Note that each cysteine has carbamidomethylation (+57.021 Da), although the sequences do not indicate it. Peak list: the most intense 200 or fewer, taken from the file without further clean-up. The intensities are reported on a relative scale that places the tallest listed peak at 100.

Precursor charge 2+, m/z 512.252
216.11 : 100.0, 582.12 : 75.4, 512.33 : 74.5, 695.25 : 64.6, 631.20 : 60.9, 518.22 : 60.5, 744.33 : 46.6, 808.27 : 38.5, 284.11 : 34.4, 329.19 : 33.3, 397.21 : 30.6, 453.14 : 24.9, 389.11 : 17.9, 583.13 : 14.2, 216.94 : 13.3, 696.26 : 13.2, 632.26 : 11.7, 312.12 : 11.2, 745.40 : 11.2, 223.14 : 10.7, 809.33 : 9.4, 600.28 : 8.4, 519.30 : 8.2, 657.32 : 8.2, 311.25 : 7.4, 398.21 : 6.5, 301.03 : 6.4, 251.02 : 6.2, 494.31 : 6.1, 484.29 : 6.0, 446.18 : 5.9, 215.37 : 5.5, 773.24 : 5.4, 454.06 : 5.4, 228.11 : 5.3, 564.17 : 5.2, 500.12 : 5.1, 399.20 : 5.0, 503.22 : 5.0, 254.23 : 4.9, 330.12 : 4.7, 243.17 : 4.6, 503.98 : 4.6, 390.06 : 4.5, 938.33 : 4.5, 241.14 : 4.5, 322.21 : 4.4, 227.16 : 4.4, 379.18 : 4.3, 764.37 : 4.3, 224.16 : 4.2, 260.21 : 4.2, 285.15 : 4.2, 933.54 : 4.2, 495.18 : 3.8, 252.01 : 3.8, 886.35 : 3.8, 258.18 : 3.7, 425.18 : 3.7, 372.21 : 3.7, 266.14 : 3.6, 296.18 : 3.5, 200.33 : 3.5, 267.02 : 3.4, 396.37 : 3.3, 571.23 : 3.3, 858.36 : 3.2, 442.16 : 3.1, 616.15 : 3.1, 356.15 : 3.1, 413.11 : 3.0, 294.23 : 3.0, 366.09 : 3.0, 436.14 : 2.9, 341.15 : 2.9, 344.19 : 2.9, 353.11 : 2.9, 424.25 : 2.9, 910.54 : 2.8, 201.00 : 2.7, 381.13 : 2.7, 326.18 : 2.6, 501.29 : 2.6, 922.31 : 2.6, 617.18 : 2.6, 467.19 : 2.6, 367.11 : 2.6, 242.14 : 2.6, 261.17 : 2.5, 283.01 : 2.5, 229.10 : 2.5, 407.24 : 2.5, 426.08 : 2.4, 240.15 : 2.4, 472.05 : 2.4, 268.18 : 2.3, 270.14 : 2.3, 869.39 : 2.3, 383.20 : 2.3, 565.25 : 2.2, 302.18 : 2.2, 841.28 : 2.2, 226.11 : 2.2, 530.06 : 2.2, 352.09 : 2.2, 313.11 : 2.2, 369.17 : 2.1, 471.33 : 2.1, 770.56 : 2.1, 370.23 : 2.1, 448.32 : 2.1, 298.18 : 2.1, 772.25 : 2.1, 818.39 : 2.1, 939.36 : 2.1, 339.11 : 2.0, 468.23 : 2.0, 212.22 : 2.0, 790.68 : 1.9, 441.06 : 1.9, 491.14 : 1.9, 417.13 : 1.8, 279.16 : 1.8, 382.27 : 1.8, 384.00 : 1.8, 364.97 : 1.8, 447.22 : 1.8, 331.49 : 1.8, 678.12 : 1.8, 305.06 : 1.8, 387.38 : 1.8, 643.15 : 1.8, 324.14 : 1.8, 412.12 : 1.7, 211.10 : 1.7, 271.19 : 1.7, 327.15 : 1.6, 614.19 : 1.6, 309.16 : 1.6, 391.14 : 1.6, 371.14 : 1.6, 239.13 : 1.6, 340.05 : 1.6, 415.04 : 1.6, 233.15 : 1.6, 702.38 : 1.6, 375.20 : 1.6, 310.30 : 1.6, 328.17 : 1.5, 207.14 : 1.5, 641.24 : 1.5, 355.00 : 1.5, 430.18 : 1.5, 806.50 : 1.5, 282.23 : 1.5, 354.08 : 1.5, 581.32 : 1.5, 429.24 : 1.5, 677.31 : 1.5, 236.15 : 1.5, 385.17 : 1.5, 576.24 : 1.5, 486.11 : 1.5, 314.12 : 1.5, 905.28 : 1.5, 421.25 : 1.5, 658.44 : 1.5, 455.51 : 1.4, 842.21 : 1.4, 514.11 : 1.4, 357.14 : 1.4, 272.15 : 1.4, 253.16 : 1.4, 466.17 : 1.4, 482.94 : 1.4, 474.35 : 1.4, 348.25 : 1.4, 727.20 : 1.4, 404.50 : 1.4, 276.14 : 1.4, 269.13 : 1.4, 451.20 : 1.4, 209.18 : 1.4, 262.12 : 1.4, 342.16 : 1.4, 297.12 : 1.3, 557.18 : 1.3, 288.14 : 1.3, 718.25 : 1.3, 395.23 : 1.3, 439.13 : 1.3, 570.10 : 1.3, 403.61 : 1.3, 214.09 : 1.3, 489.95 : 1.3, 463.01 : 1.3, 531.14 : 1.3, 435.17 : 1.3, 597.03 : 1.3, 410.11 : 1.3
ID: TNLLEMM(+15.99)R - strong, 90%; alternatively TNLLEM(+15.99)MR - very weak, 10%
Localization is not certain.
Monoisotopic mass: 1022.4889 Da
Intensity explained: 33%
Protein match: Isochorismatase (dhbB, P45743)
Organism: Bacillus subtilis
Identified fragments (best match):
mz,ion
216.11,b2
312.12,b3-NH3
322.21,y2
329.19,b3
424.25,b4-H2O
442.16,b4
453.14,y3
454.06,y3 iso1
571.23,b5
582.12,y4
583.13,y4 iso1
695.25,y5
696.26,y5 iso1
808.27,y6
809.33,y6 iso1

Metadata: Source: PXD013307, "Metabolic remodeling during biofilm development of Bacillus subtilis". Taxon: Bacillus subtilis subsp. subtilis NCIB 3610 = ATCC 6051 = DSM 10. Sample details: strain: NCIB 3610; material: pellicle biofilm cells; time: 32 h. Digestion was done with trypsin. Fragmentation technique: HCD. Fragment tolerance: 0.5 m/z.